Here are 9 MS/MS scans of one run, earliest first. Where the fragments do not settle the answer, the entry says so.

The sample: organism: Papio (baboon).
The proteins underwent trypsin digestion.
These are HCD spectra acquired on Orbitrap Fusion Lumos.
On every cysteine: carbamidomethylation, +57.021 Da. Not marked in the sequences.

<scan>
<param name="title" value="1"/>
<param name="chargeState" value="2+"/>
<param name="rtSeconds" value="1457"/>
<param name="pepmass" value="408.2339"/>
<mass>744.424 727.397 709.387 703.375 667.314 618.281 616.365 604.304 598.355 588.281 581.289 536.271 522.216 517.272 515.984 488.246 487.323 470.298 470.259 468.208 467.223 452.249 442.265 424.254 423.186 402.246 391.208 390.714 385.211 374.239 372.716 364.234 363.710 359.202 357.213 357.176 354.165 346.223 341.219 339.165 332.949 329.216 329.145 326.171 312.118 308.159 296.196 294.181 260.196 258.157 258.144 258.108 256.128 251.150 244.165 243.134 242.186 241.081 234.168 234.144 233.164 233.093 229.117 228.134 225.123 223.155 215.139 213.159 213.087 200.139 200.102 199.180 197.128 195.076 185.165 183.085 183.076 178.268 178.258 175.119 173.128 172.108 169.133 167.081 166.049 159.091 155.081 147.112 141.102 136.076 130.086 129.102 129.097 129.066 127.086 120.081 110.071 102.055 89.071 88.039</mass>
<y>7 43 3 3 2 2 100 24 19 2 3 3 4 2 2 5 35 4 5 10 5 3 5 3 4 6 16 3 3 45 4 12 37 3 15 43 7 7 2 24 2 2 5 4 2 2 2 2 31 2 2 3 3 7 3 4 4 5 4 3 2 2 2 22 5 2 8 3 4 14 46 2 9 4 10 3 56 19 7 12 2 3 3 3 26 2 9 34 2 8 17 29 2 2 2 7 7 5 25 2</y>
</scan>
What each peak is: 147.11 y1 +K, 260.20 y2 +I, 374.24 y3 +N, 487.32 y4 +I, 244.17 y4^2, 616.37 y5 +E, 744.42 y6 +Q, 372.72 y6^2, 200.10 b2 +AQ, 329.15 b3 +E, 129.10 y1-H2O, 130.09 y1-NH3, 242.19 y2-H2O, 357.21 y3-NH3, 470.30 y4-NH3, 598.36 y5-H2O, 727.40 y6-NH3, 363.71 y6-H2O^2, 183.08 b2-NH3, 312.12 b3-NH3, 172.11 a2, 200.14 internal-IN-CO, 215.14 internal-EI-CO, 225.12 internal-EI-H2O, 228.13 internal-IN, 243.13 internal-EI, 258.11 internal-QE, 339.17 internal-EIN-H2O, 341.22 internal-INI, 357.18 internal-EIN, 470.26 internal-EINI, 102.06 immonium E
Rank 1: AQEINIK (prob. 99%)
Mods: none | Elemental formula: C35H62N10O12 | Mass error: -2.0 ppm | Explained intensity: 65% | Measured neutral mass: 814.453 Da

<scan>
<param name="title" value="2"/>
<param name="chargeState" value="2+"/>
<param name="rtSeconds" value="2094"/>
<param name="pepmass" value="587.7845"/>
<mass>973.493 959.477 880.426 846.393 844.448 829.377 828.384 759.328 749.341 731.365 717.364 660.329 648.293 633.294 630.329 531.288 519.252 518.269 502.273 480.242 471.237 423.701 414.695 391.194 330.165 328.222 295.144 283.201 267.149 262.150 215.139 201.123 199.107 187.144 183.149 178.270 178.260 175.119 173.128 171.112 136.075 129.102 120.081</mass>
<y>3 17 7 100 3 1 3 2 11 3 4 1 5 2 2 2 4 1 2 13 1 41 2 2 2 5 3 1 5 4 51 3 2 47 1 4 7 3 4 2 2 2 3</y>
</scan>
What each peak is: 175.12 y1 +R, 502.27 y5, 630.33 y6 +Q, 717.36 y7 +S, 880.43 y8 +Y, 295.14 b2 +FF, 267.15 a2, 120.08 immonium F, 136.08 immonium Y
Rank 1: FFYSQGAQAR (prob. 90%)
Mods: none | Elemental formula: C54H75N15O15 | Mass error: -1.9 ppm | Explained intensity: 8% | Measured neutral mass: 1173.554 Da
Looks chimeric with: TLLPTEQESR (2+, m/z 587.31): 215.14 b2, 262.15 y2, 328.22 b3, 391.19 y3, 519.25 y4, 648.29 y5, 749.34 y6, 846.39 y7, 959.48 y8

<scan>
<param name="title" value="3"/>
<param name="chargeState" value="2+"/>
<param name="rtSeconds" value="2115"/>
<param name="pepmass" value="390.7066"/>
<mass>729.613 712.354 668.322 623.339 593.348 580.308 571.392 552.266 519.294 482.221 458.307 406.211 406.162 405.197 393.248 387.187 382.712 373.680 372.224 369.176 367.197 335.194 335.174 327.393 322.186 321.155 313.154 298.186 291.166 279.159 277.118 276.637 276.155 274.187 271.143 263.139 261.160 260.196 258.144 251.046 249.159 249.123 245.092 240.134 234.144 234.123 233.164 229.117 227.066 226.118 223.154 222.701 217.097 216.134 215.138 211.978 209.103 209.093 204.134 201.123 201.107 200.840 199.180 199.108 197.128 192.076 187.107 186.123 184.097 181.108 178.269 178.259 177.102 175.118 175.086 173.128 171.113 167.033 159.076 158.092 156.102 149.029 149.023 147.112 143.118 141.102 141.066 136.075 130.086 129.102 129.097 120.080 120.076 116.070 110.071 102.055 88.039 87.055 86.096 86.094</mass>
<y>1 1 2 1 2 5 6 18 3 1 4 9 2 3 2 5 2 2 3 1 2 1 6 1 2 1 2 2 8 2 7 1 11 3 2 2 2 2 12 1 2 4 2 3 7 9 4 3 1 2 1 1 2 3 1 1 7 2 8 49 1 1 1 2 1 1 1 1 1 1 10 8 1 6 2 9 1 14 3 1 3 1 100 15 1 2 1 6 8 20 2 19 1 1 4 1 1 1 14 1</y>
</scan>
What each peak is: 147.11 y1 +K, 204.13 y2 +G, 335.17 y3 +M, 406.21 y4 +A, 519.29 y5 +I, 129.10 y1-H2O, 130.09 y1-NH3, 186.12 y2-H2O, 187.11 y2-NH3, 245.09 b2-NH3, 87.06 a1, 234.12 a2, 86.10 immonium L/I, 120.08 immonium F
Rank 1: NFIAMGK (prob. 99%)
Mods: none | Elemental formula: C35H57N9O9S | Mass error: -1.7 ppm | Explained intensity: 22% | Measured neutral mass: 779.399 Da

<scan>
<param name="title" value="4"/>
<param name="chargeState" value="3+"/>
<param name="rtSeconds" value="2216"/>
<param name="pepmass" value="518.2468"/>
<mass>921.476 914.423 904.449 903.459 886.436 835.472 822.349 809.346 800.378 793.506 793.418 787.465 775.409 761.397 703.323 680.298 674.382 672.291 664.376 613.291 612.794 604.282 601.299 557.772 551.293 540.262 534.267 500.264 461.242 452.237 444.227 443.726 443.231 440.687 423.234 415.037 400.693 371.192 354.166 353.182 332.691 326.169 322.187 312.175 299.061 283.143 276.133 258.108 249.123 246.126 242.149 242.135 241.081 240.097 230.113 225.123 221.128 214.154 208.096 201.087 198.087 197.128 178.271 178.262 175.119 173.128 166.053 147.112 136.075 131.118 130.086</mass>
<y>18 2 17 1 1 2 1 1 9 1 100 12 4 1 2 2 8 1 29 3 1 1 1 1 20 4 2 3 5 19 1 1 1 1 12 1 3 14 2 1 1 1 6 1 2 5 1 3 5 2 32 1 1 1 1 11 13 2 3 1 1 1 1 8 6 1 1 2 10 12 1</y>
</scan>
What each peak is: 175.12 y1 +R, 312.18 y2 +H, 540.26 y4 +NN, 703.32 y5 +Y, 800.38 y6 +P, 400.69 y6^2, 914.42 y7 +N, 557.77 y9^2 +SL, 612.79 y10-H2O^2, 613.29 y10-NH3^2, 283.14 a2, 136.08 immonium Y
Rank 1: YFQSLNPYNNHR (prob. 90%)
Mods: none | Elemental formula: C70H97N21O20 | Mass error: -2.1 ppm | Explained intensity: 10% | Measured neutral mass: 1551.719 Da
Looks chimeric with: IQEIQTFR (2+, m/z 517.78): 242.15 b2, 322.19 y2, 371.19 b3, 423.23 y3, 551.29 y4, 664.38 y5, 793.42 y6, 921.48 y7

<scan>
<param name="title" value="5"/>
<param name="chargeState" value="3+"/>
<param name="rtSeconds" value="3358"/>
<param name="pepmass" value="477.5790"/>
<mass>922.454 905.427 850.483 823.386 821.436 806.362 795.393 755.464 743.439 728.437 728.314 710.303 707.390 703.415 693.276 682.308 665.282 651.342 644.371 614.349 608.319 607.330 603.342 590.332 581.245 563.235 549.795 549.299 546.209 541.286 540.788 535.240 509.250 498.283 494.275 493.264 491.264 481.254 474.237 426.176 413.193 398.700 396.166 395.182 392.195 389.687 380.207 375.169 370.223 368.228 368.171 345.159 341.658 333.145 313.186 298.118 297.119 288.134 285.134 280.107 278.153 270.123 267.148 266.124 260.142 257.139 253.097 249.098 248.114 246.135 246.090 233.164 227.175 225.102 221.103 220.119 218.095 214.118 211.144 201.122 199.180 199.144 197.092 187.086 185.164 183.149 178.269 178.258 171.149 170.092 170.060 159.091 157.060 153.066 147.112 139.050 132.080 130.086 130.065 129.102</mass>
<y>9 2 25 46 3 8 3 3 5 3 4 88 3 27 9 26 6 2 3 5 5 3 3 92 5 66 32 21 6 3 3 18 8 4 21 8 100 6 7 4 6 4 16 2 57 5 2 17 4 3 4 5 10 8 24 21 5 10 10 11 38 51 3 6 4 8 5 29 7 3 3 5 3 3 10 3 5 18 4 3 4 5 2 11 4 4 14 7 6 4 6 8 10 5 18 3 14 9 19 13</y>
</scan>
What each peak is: 147.11 y1 +K, 278.15 y2 +M, 392.20 y3 +N, 491.26 y4 +V, 246.14 y4^2, 590.33 y5 +V, 703.42 y6 +L, 850.48 y7 +F, 494.28 y8^2 +H, 651.34 y10^2 +WQ, 581.25 b4, 728.31 b5 +F, 129.10 y1-H2O, 130.09 y1-NH3, 260.14 y2-H2O, 375.17 y3-NH3, 474.24 y4-NH3, 549.80 y9-NH3^2, 298.12 b2-H2O, 426.18 b3-H2O, 563.24 b4-H2O, 710.30 b5-H2O, 823.39 b6-H2O, 922.45 b7-H2O, 288.13 a2, 171.15 internal-VV-CO, 199.14 internal-VV, 214.12 internal-VN, 218.10 internal-NM-CO, 246.09 internal-NM, 257.14 internal-HF-CO, 266.12 internal-QH, 285.13 internal-HF, 313.19 internal-VVN, 345.16 internal-VNM, 413.19 internal-QHF, 159.09 immonium W
Rank 1: EWQHFLVVNMK (prob. 99%)
Mods: none | Elemental formula: C67H99N17O16S | Mass error: -1.7 ppm | Explained intensity: 63% | Measured neutral mass: 1429.715 Da

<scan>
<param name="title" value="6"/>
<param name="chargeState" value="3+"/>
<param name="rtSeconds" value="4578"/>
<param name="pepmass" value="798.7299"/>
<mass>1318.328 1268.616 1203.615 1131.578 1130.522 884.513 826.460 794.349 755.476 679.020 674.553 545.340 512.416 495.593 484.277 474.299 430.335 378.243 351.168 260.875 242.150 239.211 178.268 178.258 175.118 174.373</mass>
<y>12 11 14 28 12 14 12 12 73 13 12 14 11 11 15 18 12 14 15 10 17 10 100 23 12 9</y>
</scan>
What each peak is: 175.12 y1 +R, 474.30 y4 +SVL, 545.34 y5 +A, 755.48 y7 +PL, 378.24 y7^2, 884.51 y8 +E, 1131.58 y10 +SC, 242.15 b2 +LQ, 484.28 b4 +LE
Rank 1: LQLEYCNLSAASCEPLASVLR (prob. 90%)
Mods: only the fixed ones | Elemental formula: C102H168N28O34S2 | Mass error: -1.7 ppm | Explained intensity: 41% | Measured neutral mass: 2393.168 Da

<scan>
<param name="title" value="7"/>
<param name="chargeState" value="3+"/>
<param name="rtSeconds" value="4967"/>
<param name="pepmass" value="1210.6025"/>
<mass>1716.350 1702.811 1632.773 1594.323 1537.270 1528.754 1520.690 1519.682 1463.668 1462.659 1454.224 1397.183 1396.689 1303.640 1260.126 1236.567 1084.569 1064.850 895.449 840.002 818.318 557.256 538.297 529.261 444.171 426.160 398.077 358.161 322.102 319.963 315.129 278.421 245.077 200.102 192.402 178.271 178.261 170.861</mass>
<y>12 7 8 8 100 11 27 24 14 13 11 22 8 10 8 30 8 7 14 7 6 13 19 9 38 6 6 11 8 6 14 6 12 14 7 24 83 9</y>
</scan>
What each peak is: 538.30 y4, 895.45 y7 +LED, 1236.57 y10 +PED, 1462.66 y12 +PE, 1519.68 y13 +G, 1632.77 y14 +L, 1260.13 y22^2, 1303.64 y23^2 +S, 1396.69 y25^2 +SV, 1537.27 y28^2 +PAL, 200.10 b2 +AQ, 315.13 b3 +D, 444.17 b4 +E, 557.26 b5 +I, 1084.57 b21^2, 1528.75 y28-NH3^2, 426.16 b4-H2O, 529.26 a5, 245.08 internal-DE, 358.16 internal-DEI, 1397.18 y25^2 13C, 1463.67 y12 13C, 1520.69 y13 13C
Rank 1: AQDEIPALSVSRPQTGLSFLGPEPEDLEDLYSR (prob. 90%)
Mods: none | Elemental formula: C159H249N41O56 | Mass error: -1.1 ppm | Explained intensity: 67% | Measured neutral mass: 3628.786 Da

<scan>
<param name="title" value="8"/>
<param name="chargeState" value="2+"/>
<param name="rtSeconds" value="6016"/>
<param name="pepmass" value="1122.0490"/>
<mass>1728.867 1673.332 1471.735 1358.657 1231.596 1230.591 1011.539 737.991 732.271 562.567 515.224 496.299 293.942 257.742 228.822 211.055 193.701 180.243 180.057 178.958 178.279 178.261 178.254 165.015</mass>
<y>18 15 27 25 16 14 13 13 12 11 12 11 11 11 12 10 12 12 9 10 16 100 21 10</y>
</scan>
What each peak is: 1230.59 y10, 1358.66 y11 +Q, 1471.74 y12 +L, 1728.87 y15 +GSL, 515.22 b4, 1231.60 y10 13C
Rank 1: (ac)-ATNWGSLLQDEQQLEELAR (prob. 60%)
Measured neutral mass: 2242.083 Da

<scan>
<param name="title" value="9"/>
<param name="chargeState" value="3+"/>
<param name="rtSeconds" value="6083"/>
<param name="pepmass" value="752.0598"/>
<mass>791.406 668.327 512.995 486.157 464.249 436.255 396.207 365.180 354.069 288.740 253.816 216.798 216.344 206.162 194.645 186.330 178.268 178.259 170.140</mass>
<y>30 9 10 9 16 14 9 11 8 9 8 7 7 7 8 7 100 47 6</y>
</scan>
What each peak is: 791.41 y7, 396.21 y7^2, 668.33 y11^2, 365.18 b4, 464.25 b5 +V, 436.26 a5
Rank 1: (pyro)-QPVGVAAVITPWNFPSAM(ox)ITR (prob. 60%)
Measured neutral mass: 2253.158 Da